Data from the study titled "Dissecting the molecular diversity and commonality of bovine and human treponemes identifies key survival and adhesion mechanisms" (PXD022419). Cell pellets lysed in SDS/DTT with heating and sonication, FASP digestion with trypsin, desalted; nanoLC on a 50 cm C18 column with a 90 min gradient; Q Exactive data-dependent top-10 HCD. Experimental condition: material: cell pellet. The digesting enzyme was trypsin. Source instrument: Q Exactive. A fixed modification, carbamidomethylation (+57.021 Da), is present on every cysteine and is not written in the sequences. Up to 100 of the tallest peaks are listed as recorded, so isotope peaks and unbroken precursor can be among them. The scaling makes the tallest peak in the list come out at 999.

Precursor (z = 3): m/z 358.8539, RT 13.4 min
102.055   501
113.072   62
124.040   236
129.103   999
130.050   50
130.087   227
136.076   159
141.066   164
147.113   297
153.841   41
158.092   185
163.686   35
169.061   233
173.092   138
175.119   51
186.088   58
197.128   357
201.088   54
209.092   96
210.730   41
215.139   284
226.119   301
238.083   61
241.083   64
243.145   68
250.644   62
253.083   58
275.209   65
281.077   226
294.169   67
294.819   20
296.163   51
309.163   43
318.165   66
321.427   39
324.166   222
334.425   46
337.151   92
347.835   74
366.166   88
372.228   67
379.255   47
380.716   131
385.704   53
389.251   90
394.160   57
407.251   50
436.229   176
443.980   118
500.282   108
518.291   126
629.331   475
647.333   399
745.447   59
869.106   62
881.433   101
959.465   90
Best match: NAELEENKK [99%]
Modified residues: none
Chemical formula: C44H75N13O18
Share of listed intensity explained: 54%
Cleavages seen: 7 of 8
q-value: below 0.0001
Residues whose order the peaks leave open: N1-A2
Matched peaks: 147.11 -> y1, 275.21 -> y2, 389.25 -> y3, 518.29 -> y4, 647.33 -> y5, 324.17 -> y5 2+, 380.72 -> y6 2+, 186.09 -> b2, 129.10 -> y1-H2O, 130.09 -> y1-NH3, 372.23 -> y3-NH3, 500.28 -> y4-H2O, 250.64 -> y4-H2O 2+, 629.33 -> y5-H2O, 436.23 -> y7-H2O 2+, 169.06 -> b2-NH3, 158.09 -> a2, 102.06 -> imm E